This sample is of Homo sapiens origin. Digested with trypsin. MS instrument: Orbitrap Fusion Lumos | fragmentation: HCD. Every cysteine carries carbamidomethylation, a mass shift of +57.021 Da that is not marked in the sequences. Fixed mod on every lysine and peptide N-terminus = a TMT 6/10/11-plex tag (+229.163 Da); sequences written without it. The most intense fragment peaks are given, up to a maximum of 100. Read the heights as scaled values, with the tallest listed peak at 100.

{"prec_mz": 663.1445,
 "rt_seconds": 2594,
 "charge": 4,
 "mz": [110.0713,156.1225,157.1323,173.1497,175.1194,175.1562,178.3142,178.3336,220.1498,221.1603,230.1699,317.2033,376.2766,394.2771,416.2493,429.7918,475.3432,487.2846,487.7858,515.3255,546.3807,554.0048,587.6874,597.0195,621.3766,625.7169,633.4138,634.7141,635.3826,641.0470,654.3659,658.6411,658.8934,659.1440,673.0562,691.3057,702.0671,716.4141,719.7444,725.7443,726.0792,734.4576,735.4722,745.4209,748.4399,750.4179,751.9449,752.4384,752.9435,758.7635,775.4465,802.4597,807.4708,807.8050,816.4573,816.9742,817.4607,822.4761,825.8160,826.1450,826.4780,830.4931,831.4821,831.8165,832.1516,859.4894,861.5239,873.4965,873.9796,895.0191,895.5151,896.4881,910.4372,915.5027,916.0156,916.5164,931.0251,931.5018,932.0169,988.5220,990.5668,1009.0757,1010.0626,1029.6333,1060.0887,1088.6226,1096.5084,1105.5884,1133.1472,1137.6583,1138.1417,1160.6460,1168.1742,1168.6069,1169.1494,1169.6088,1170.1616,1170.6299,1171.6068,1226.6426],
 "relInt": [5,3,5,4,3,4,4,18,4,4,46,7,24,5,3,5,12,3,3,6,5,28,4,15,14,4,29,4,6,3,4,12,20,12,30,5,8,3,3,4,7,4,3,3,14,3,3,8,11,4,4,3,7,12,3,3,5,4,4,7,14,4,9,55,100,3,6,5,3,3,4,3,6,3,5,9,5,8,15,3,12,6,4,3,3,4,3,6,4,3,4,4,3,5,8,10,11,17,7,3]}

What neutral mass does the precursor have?
2648.549 Da, i.e. (m/z − 1.00728) × 4.

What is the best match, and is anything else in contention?
* SLKAGNASKDEIDSAVK (prob. 0.99)

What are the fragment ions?
376.28  y1
475.34  y2
546.38  y3
633.41  y4
748.44  y5
861.52  y6
990.57  y7
1105.59  y8
775.45  y10²⁺
896.49  y13²⁺
932.02  y14²⁺
317.20  b1
394.28  b3²⁺
429.79  b4²⁺
1029.63  b6
515.33  b6²⁺
554.00  b10³⁺
895.02  b11²⁺
597.02  b11³⁺
634.71  b12³⁺
1009.08  b13²⁺
673.06  b13³⁺
702.07  b14³⁺
725.74  b15³⁺
1137.66  b16²⁺
758.76  b16³⁺
802.46  y11-NH3²⁺
658.64  prec-H2O⁴⁺
658.89  prec-NH3⁴⁺
230.17  whole tag
659.14  prec-NH3⁴⁺ 13C
726.08  b15³⁺ 13C
895.52  b11²⁺ 13C

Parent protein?
Tryptophan--tRNA ligase, cytoplasmic (WARS1, P23381), residues 25 to 41.

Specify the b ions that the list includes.
b1, b3, b4, b6, b10, b11, b12, b13, b14, b15 and b16.

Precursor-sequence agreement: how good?
m/z calculated: 663.1453. Resulting error: -1.2 ppm.

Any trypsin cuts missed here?
2, C-terminal to K3 and K9.